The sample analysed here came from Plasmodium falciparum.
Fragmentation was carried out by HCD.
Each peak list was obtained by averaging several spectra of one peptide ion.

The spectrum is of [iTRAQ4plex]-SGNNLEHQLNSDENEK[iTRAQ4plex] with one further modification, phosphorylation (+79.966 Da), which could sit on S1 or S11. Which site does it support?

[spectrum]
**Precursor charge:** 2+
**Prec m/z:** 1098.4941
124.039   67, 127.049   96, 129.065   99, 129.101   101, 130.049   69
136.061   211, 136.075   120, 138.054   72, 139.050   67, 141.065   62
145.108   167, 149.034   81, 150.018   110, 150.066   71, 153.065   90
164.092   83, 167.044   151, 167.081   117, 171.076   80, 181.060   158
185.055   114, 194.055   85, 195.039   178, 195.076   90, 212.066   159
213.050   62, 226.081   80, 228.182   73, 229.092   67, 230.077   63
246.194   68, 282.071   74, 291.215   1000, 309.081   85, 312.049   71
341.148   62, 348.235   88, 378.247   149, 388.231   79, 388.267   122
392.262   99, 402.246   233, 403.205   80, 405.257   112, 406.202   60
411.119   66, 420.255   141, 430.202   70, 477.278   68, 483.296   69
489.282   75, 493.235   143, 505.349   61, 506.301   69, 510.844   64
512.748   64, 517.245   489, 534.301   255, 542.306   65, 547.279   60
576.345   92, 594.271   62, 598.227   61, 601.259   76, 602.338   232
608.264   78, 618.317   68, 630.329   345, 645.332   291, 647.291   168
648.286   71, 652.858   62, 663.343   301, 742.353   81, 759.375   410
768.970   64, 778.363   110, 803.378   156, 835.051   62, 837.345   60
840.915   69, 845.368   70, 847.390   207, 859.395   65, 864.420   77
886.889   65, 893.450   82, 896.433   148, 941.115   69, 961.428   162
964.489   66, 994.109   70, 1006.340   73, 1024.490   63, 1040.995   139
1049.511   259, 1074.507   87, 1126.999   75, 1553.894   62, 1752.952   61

When tested against b4 at 517.245, b5 at 630.329 and b6 at 759.375, the placement at S11 holds and the placement at S1 does not. The site is S11, and the peptide is written [iTRAQ4plex]-SGNNLEHQLNS[Phospho]DENEK[iTRAQ4plex].

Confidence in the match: 99%
Peak assignments:
mz,ion
291.215,y1
517.245,b4
759.375,b6
630.329,b5
663.343,y4
645.332,y4-H2O
1049.511,parent-H3PO4++
534.301,y3
402.246,y2-H2O
602.338,a5
847.390,y6-H3PO4
145.108,whole tag
961.428,y7-H3PO4
896.433,b7
420.255,y2
778.363,y5
1074.507,y8-H3PO4
742.353,b6-NH3
403.205,b3
512.748,b8++
1024.490,b8